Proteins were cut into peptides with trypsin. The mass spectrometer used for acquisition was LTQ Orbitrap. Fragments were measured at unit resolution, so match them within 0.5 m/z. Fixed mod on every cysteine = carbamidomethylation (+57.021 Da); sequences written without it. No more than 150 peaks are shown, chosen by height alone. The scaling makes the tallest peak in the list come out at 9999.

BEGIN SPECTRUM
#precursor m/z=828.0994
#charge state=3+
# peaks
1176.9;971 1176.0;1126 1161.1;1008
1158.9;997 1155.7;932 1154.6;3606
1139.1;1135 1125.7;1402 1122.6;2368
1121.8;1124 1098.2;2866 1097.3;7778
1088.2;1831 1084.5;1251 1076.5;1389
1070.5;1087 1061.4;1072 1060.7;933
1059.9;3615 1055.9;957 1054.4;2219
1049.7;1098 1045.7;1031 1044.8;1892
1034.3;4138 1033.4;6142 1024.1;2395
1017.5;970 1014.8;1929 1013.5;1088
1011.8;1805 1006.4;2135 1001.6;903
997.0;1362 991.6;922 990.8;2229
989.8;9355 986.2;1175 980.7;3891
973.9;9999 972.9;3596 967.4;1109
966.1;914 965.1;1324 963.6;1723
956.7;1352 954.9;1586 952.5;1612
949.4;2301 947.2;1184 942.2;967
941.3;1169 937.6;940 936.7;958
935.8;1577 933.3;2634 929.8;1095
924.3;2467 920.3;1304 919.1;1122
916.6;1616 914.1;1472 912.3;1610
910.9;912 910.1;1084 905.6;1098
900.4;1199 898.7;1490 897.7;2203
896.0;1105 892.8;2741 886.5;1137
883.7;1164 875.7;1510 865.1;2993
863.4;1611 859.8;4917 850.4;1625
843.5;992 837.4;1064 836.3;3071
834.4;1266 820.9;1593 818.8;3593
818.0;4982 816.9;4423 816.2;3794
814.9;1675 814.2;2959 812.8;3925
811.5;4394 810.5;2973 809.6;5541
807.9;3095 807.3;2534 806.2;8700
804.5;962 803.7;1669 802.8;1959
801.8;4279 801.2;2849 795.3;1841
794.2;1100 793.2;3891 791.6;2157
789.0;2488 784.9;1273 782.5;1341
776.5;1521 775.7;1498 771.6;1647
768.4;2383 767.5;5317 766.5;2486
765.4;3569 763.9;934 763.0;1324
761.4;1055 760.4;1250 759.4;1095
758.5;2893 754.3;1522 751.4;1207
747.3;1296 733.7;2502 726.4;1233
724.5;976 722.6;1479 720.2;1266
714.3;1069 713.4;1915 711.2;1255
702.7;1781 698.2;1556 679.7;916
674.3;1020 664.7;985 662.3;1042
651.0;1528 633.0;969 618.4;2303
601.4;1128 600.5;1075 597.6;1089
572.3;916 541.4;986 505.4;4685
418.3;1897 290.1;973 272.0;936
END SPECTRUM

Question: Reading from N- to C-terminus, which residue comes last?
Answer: Arginine (R)

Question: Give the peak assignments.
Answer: y2 at 290.1, y3 at 418.3, y4 at 505.4, y5 at 618.4, y11^2 at 662.3, y6 at 765.4, b13^2 at 767.5, y7 at 836.3, y7 iso1 at 837.4, b15^2 at 859.8, y15^2 at 897.7, b16^2 at 933.3, y8 at 949.4, b17^2 at 989.8, b18^2 at 1033.4, b19^2 at 1097.3, b20^2 at 1154.6

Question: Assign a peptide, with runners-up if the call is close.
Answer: ISLNCTQKTLM(ox)QVLAFLSQDR, 99%

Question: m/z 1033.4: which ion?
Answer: What appears at m/z 1033.4 is b18^2, namely the first 18 residues (ISLNCTQKTLMQVLAFLS), charge 2+.

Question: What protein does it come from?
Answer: NIF3-like protein 1 (Nif3l1, Q9EQ80), residues 208 to 228; it is shared, with other genes numbering 1.